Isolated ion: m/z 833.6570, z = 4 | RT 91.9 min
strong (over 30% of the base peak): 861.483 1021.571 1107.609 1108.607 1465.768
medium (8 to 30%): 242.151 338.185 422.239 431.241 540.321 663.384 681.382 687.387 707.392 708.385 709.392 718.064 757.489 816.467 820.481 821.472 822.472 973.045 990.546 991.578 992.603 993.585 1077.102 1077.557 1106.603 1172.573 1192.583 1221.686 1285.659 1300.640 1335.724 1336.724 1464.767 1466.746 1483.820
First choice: TVC(pam)IYGHLDVQPAALEDGWDSEPFTLVER
Conf.: very low
Other possibilities: n/a
Measured neutral mass: 3330.599 Da
Fragment annotation: 422.239 -> y7-H2O 2+ | 431.241 -> y7 2+ | 861.483 -> y7 | 1077.557 -> y9 | 1172.573 -> b10 | 1192.583 -> y10 | 1300.640 -> b11

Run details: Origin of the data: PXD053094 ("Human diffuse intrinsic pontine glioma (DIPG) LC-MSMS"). organism=Homo sapiens. Sample details: material: anti-Flag immunoprecipitate from whole-cell lysate; extract: Flag affinity pull-down, SDS-PAGE gel bands. Digestion enzyme: trypsin. Peptides were fragmented with HCD and the spectra were recorded on Q Exactive HF.